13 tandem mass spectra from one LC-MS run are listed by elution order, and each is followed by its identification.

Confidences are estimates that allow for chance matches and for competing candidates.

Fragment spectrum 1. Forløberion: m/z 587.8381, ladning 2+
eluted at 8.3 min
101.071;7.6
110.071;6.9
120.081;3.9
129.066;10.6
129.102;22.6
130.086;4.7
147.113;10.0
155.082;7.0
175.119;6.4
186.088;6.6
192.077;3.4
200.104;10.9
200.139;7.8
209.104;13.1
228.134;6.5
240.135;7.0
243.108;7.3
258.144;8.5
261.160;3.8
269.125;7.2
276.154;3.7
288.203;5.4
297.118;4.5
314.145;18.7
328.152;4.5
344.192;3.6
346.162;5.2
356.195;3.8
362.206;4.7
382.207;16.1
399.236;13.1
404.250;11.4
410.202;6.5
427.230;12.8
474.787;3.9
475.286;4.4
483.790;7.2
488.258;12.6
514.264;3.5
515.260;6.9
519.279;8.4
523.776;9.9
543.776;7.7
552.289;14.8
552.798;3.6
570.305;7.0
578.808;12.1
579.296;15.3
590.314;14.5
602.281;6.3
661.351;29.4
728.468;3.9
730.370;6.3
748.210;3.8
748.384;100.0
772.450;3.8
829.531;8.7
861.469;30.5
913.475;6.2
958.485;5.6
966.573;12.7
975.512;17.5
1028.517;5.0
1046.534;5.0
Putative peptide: AHHTILVQQK
Certainty: 90%
Theoretical neutral mass: 1173.6618 Da; Cleavages seen: 5 of 9; Precursor neutral mass: 1173.662 Da
Fragment assignments:
  147.113 y1
  728.468 y6
  966.573 y8
  483.790 y8++
  209.104 b2
  346.162 b3
  772.450 b7
  129.102 y1-H2O
  130.086 y1-NH3
  258.144 y2-NH3
  474.787 y8-H2O++
  475.286 y8-NH3++
  328.152 b3-H2O
  101.071 Q immonium
  110.071 H immonium
Likely interfering peptide: AGANLSAADKEK (2+, m/z 587.81): b2 129.066, b3 200.104, y2 276.154, b4 314.145, y3 404.250, b5 427.230, b6 514.264, y4 519.279, y5 590.314, y6 661.351, y7 748.384, y8 861.469, y9 975.512

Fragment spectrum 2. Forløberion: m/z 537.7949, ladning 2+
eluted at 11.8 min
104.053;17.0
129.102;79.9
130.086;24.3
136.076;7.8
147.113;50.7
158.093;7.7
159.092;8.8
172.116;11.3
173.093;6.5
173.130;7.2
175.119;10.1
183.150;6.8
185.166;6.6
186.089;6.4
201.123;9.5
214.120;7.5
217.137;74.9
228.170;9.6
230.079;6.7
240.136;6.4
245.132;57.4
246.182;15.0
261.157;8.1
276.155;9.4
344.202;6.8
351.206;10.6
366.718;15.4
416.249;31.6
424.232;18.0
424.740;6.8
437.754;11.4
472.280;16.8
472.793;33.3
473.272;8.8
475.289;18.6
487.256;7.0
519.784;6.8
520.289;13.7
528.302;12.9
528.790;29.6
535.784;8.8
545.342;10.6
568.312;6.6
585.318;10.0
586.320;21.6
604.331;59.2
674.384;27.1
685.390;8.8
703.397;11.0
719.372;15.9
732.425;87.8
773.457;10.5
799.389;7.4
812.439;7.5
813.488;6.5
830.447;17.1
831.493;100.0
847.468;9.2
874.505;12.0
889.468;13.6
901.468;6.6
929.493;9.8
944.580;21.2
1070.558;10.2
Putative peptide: EATVEEKLR
Certainty: 90%
Theoretical neutral mass: 1073.5717 Da; Cleavages seen: 6 of 8; Precursor neutral mass: 1073.575 Da
Fragment assignments:
  175.119 y1
  545.342 y4
  674.384 y5
  773.457 y6
  874.505 y7
  437.754 y7++
  473.272 y8++
  158.093 y1-NH3
  173.093 a2
  528.790 precursor-H2O++
Likely interfering peptide: MLVKEGATVK (2+, m/z 538.31): y1 147.113, b2 245.132, y2 246.182, b3 344.202, y5 475.289, y6 604.331, y7 732.425, b8 830.447, y8 831.493, y9 944.580

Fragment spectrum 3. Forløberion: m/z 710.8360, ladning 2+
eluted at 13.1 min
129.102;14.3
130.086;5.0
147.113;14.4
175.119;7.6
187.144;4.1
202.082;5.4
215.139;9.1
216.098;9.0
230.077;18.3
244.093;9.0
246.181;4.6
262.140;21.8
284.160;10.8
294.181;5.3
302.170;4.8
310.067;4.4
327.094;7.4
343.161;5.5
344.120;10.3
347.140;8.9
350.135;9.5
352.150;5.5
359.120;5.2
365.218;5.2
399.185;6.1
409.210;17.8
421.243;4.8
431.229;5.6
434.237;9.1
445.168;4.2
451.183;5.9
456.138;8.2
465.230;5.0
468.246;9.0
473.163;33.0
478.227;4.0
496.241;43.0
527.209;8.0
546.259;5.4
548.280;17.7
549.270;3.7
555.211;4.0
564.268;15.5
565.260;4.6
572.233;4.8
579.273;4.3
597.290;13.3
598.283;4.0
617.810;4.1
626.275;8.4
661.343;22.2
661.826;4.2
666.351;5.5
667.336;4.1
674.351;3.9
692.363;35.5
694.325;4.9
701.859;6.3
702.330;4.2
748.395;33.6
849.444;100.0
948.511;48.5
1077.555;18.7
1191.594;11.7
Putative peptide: NDNEVTSLNGTTR
Certainty: 99%
Theoretical neutral mass: 1419.6590 Da; Cleavages seen: 8 of 12; Precursor neutral mass: 1419.657 Da
Fragment assignments:
  175.119 y1
  434.237 y4
  548.280 y5
  748.395 y7
  849.444 y8
  948.511 y9
  1077.555 y10
  1191.594 y11
  230.077 b2
  344.120 b3
  473.163 b4
  572.233 b5
  327.094 b3-NH3
  456.138 b4-NH3
  555.211 b5-NH3
  202.082 a2
  445.168 a4
  702.330 precursor-NH3++
  216.098 int NE-CO
  244.093 int NE
  284.160 int TSL-H2O
  302.170 int TSL
  343.161 int NEV
  359.120 int DNE

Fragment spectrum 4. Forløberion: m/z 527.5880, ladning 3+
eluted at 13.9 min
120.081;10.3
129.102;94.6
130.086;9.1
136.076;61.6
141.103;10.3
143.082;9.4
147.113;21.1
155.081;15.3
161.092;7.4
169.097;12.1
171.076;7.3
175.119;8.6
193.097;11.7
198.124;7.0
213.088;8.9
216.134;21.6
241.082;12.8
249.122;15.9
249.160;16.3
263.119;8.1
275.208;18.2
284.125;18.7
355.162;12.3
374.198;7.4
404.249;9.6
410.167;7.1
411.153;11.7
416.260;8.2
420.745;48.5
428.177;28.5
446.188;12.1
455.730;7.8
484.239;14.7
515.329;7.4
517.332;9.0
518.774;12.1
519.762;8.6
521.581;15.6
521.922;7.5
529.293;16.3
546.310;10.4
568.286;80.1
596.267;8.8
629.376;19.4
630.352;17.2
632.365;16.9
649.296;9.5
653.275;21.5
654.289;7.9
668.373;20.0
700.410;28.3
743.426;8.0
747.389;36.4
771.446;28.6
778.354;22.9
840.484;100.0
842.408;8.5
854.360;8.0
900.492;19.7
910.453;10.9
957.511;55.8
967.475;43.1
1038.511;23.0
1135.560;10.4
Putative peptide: QESTPAGYDDIEKK
Certainty: 99%
Theoretical neutral mass: 1579.7366 Da; Cleavages seen: 10 of 13; Precursor neutral mass: 1579.742 Da
Fragment assignments:
  147.113 y1
  275.208 y2
  404.249 y3
  517.332 y4
  632.365 y5
  747.389 y6
  374.198 y6++
  910.453 y7
  455.730 y7++
  967.475 y8
  484.239 y8++
  1038.511 y9
  519.762 y9++
  1135.560 y10
  568.286 y10++
  446.188 b4
  129.102 y1-H2O
  130.086 y1-NH3
  241.082 b2-NH3
  428.177 b4-H2O
  596.267 b6-H2O
  521.581 precursor-H2O+++
  136.076 Y immonium

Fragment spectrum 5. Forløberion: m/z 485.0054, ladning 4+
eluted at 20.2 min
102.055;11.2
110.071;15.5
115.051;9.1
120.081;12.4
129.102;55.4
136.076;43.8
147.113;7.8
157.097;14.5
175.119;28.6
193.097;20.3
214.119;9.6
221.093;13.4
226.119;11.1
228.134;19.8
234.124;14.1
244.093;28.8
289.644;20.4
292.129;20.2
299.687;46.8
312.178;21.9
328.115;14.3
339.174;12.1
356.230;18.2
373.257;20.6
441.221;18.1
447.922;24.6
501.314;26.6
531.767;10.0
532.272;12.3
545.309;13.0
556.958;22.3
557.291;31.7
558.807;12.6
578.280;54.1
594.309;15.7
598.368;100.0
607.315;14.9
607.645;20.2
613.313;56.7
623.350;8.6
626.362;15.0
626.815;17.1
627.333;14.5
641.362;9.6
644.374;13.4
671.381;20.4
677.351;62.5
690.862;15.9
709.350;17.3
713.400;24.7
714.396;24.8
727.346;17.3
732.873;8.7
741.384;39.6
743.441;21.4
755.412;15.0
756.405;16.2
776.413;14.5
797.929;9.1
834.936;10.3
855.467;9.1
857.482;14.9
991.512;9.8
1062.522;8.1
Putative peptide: VGGEITKNFNTVVHEHR
Certainty: 99%
Theoretical neutral mass: 1935.9915 Da; Cleavages seen: 14 of 16; Precursor neutral mass: 1935.992 Da
Fragment assignments:
  175.119 y1
  312.178 y2
  441.221 y3
  578.280 y4
  289.644 y4++
  677.351 y5
  776.413 y6
  991.512 y8
  626.815 y10++
  690.862 y11++
  741.384 y12++
  797.929 y13++
  594.309 y15+++
  613.313 y16+++
  157.097 b2
  214.119 b3
  557.291 b6
  732.873 y12-NH3++
  129.102 a2
  244.093 int GGE
  102.055 E immonium
  110.071 H immonium
  120.081 F immonium
Likely interfering peptide: VNKINGIDPQVVR (3+, m/z 484.62): y3 373.257, y4 501.314, y5 598.368, b6 626.362, y6 713.400

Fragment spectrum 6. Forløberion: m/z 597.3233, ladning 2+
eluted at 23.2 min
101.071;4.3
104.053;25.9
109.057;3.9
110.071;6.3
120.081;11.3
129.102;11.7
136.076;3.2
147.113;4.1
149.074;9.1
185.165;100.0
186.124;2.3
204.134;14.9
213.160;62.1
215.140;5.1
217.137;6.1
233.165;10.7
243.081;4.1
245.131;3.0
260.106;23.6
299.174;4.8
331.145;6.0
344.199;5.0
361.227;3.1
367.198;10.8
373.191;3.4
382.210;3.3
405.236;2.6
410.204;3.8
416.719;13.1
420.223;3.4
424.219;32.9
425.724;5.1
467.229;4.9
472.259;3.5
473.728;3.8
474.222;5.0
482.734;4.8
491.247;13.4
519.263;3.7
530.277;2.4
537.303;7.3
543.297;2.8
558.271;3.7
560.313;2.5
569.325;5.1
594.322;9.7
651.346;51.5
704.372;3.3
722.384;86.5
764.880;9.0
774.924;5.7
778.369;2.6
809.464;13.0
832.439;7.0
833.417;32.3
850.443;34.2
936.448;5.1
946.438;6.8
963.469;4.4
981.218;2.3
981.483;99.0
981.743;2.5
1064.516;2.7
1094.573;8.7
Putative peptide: VIMQAGGIGYGK
Certainty: 99%
Theoretical neutral mass: 1192.6274 Da; Cleavages seen: 11 of 11; Precursor neutral mass: 1192.632 Da
Fragment assignments:
  147.113 y1
  204.134 y2
  367.198 y3
  424.219 y4
  537.303 y5
  594.322 y6
  651.346 y7
  722.384 y8
  850.443 y9
  425.724 y9++
  981.483 y10
  491.247 y10++
  1094.573 y11
  213.160 b2
  344.199 b3
  472.259 b4
  543.297 b5
  129.102 y1-H2O
  186.124 y2-H2O
  833.417 y9-NH3
  482.734 y10-NH3++
  185.165 a2
  217.137 int IM-CO
  245.131 int IM
  260.106 int MQ
  299.174 int AGGI
  331.145 int MQA
  373.191 int IMQ
  101.071 Q immonium
  104.053 M immonium
  136.076 Y immonium

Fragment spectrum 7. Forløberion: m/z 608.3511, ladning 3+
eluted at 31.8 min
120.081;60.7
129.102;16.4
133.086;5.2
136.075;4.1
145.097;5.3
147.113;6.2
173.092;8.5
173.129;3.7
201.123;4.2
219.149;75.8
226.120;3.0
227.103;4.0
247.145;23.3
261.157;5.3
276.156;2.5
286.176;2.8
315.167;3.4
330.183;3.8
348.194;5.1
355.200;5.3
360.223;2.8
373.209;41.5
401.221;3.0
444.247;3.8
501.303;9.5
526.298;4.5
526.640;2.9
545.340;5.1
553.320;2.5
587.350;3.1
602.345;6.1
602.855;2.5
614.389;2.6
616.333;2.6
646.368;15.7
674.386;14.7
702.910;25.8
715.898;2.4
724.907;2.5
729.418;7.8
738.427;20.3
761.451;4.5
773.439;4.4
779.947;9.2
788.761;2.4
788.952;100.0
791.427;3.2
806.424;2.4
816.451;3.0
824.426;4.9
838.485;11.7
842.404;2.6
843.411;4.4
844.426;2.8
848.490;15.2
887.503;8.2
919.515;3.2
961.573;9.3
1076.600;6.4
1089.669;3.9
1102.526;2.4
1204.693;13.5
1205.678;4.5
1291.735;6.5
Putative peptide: FVTALSDKLSFLKPEK
Certainty: 99%
Theoretical neutral mass: 1822.0240 Da; Cleavages seen: 15 of 15; Precursor neutral mass: 1822.031 Da
Fragment assignments:
  147.113 y1
  276.156 y2
  373.209 y3
  501.303 y4
  614.389 y5
  761.451 y6
  848.490 y7
  961.573 y8
  1089.669 y9
  545.340 y9++
  1204.693 y10
  602.855 y10++
  1291.735 y11
  646.368 y11++
  702.910 y12++
  738.427 y13++
  788.952 y14++
  838.485 y15++
  247.145 b2
  348.194 b3
  129.102 y1-H2O
  355.200 y3-H2O
  729.418 y13-H2O++
  779.947 y14-H2O++
  330.183 b3-H2O
  401.221 b4-H2O
  219.149 a2
  602.345 precursor-H2O+++
  145.097 int TA-CO
  173.092 int TA
  173.129 int VT-CO
  201.123 int VT
  227.103 int PE
  286.176 int TAL
  444.247 int LSDK
  120.081 F immonium

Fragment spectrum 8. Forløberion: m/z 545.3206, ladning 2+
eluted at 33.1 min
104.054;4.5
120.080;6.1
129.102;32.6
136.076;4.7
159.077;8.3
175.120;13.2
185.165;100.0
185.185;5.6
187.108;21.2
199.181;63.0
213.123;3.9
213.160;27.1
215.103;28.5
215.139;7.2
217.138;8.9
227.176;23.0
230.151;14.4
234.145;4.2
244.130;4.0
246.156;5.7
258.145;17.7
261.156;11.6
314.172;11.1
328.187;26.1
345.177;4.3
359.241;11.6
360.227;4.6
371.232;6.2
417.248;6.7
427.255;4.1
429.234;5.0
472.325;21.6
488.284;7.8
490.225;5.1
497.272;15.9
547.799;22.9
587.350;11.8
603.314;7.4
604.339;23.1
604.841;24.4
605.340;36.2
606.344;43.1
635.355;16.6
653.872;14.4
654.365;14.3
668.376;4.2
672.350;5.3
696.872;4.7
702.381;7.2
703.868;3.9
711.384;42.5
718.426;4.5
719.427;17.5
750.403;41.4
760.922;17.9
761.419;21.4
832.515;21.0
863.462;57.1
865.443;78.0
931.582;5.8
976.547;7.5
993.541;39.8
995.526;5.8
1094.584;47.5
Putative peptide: IILDFAGVNK
Certainty: 99%
Theoretical neutral mass: 1088.6230 Da; Cleavages seen: 7 of 9; Precursor neutral mass: 1088.627 Da
Fragment assignments:
  261.156 y2
  360.227 y3
  417.248 y4
  488.284 y5
  635.355 y6
  863.462 y8
  976.547 y9
  227.176 b2
  129.102 y1-H2O
  244.130 y2-NH3
  199.181 a2
  120.080 F immonium
Likely interfering peptide: IVDVLTKDYDIIAR (3+, m/z 545.31): y1 175.120, b2 213.160, y2 246.156, b3 328.187, y3 359.241, b4 427.255, y4 472.325, y5 587.350, y7 865.443, y8 993.541, y9 1094.584

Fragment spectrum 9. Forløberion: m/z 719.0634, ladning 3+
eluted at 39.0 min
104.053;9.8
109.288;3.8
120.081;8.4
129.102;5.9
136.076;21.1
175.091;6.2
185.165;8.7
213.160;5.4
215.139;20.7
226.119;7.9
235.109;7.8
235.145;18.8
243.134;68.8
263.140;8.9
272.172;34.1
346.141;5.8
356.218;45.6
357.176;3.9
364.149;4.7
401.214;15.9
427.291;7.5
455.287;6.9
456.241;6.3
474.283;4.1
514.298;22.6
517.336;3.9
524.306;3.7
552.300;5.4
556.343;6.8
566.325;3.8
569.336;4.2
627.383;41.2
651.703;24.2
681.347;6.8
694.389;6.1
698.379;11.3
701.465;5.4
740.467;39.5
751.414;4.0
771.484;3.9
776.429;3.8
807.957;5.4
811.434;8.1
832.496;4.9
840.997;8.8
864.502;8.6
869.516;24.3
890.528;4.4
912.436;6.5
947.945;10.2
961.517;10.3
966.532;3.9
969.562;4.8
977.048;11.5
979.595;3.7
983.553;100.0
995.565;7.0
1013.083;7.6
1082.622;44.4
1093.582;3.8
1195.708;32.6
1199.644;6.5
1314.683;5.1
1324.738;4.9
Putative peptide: MAPQLLNPKDFEALINGKR
Certainty: 90%
Theoretical neutral mass: 2154.1619 Da; Cleavages seen: 8 of 18; Precursor neutral mass: 2154.168 Da
Fragment assignments:
  474.283 y4
  771.484 y7
  524.306 y9++
  694.389 y12++
  751.414 y13++
  807.957 y14++
  864.502 y15++
  977.048 y17++
  651.703 y17+++
  175.091 a2
  104.053 M immonium
  120.081 F immonium

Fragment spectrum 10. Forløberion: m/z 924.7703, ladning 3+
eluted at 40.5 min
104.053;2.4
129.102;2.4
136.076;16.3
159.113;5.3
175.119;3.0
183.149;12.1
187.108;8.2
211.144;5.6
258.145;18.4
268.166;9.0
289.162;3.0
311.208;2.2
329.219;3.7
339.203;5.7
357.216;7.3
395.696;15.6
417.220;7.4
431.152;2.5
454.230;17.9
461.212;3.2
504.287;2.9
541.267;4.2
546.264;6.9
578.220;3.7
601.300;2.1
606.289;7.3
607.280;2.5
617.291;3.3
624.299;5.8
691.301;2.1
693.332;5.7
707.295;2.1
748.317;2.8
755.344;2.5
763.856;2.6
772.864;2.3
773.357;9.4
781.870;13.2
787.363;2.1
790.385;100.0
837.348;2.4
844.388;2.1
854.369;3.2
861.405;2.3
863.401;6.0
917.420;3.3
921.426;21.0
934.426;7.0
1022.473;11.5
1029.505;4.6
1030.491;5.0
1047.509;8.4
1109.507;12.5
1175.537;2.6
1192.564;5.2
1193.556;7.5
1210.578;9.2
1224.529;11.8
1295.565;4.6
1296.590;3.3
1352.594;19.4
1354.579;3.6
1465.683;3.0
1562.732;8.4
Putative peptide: SVAVFNSNDIYPIGADSTMPFEQNR
Certainty: 99%
Theoretical neutral mass: 2771.2861 Da; Cleavages seen: 20 of 24; Precursor neutral mass: 2771.289 Da
Fragment assignments:
  175.119 y1
  289.162 y2
  417.220 y3
  546.264 y4
  693.332 y5
  790.385 y6
  395.696 y6++
  921.426 y7
  461.212 y7++
  1022.473 y8
  1109.507 y9
  1224.529 y10
  1295.565 y11
  1352.594 y12
  1465.683 y13
  1562.732 y14
  781.870 y14++
  863.401 y15++
  187.108 b2
  258.145 b3
  357.216 b4
  504.287 b5
  934.426 b9
  1047.509 b10
  1210.578 b11
  773.357 y6-NH3
  772.864 y14-H2O++
  339.203 b4-H2O
  601.300 b6-NH3
  1029.505 b10-H2O
  1030.491 b10-NH3
  1192.564 b11-H2O
  1193.556 b11-NH3
  159.113 a2
  329.219 a4
  183.149 int PI-CO
  211.144 int PI
  268.166 int PIG
  431.152 int NSND
  454.230 int PIGAD
  104.053 M immonium
  136.076 Y immonium

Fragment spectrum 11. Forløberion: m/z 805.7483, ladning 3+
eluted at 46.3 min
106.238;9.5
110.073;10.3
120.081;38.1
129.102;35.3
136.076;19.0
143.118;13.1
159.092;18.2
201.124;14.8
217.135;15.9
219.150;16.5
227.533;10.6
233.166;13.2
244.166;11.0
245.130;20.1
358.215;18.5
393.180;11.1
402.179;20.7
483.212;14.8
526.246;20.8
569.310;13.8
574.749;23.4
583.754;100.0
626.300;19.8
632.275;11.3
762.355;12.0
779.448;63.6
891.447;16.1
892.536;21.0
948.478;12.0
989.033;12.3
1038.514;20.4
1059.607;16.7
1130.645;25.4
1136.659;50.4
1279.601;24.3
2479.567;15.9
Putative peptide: NSHNVNHFTDIPFLPIQFFK
Certainty: 90%
Theoretical neutral mass: 2414.2172 Da; Cleavages seen: 7 of 19; Precursor neutral mass: 2414.223 Da
Fragment assignments:
  569.310 y4
  779.448 y6
  892.536 y7
  1136.659 y9
  402.179 b7++
  526.246 b9++
  583.754 b10++
  1279.601 b11
  762.355 b13++
  129.102 y1-H2O
  393.180 b7-H2O++
  574.749 b10-H2O++
  217.135 int PF-CO
  245.130 int PF
  358.215 int IPF
  110.073 H immonium
  120.081 F immonium

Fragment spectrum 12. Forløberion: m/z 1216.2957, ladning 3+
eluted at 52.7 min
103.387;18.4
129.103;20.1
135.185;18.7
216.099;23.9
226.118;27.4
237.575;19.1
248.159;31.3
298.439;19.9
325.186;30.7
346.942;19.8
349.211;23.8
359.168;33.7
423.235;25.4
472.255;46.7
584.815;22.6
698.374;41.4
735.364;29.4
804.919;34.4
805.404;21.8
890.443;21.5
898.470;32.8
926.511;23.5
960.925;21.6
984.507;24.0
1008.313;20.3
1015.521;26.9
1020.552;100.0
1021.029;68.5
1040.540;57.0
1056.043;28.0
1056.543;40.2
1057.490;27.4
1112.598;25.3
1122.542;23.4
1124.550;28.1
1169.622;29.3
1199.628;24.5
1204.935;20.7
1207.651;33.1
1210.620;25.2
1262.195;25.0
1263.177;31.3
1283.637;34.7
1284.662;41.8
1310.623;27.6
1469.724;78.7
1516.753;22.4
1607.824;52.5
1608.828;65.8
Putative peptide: TNAGFINDKYWLLAPFNLVWDKDNITFTTTK
Certainty: 90%
Theoretical neutral mass: 3645.8508 Da; Cleavages seen: 14 of 30; Precursor neutral mass: 3645.865 Da
Fragment assignments:
  248.159 y2
  349.211 y3
  698.374 y6
  1040.540 y9
  584.815 y10++
  1283.637 y11
  1469.724 y12
  735.364 y12++
  898.470 y15++
  1056.043 y18++
  1112.598 y19++
  216.099 b2
  1124.550 b10
  1310.623 b11
  1607.824 b14
  129.103 y1-H2O
  1516.753 b26-H2O++
  1210.620 precursor-NH3+++
  472.255 int PFNL
  1056.543 y18++ M+1
  1608.828 b14 M+1

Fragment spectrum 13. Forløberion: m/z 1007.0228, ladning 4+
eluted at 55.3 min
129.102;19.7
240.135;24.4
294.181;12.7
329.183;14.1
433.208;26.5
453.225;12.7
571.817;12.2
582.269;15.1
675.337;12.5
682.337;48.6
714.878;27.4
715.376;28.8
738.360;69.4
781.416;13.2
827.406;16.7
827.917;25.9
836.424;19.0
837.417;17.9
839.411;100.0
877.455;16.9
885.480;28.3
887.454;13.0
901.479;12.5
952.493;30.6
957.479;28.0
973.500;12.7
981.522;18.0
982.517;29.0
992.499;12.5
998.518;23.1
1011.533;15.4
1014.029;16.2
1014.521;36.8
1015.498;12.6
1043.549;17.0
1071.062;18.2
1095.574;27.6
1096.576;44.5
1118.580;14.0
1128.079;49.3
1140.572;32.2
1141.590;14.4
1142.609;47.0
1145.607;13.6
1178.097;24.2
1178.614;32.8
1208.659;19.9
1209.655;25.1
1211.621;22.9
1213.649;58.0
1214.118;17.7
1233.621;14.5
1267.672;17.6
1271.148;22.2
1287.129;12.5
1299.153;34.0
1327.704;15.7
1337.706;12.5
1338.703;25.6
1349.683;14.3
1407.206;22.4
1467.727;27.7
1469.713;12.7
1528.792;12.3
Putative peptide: GTVATGRIETGVANTGDAVDIIGM(+15.99)GAEKLASTITGVEMFR
Certainty: 90%
Theoretical neutral mass: 4024.0245 Da; Cleavages seen: 19 of 39; Precursor neutral mass: 4024.062 Da
Fragment assignments:
  453.225 y3
  582.269 y4
  738.360 y6
  839.411 y7
  952.493 y8
  1140.572 y10
  1211.621 y11
  957.479 y18++
  1014.029 y19++
  1128.079 y21++
  1299.153 y25++
  1349.683 y26++
  329.183 b4
  885.480 b9
  1043.549 b11
  1142.609 b12
  571.817 b12++
  1213.649 b13
  1327.704 b14
  714.878 b15++
  836.424 b18++
  1287.129 b27++
  1096.576 b34+++
  240.135 b3-H2O
  827.406 b18-H2O++
  827.917 b18-NH3++
  1178.097 b25-H2O++
  715.376 b15++ M+1
Likely interfering peptide: FGLDLEELNSLVSSDVFK (2+, m/z 1006.51): y2 294.181, b4 433.208, b6 675.337, y6 682.337, y7 781.416, y9 981.522, y10 1095.574, y11 1208.659, y12 1337.706

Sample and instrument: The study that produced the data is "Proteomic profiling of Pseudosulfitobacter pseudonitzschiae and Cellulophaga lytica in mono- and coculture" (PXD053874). Organisms in this study: Cellulophaga lytica and Pseudosulfitobacter pseudonitzschiae. Conditions of this sample: material: cells from agar colonies; medium: RMAR agar (1.2% agar). The proteins had been digested by trypsin. Peptides were fragmented with HCD and the spectra were recorded on Orbitrap Exploris 480.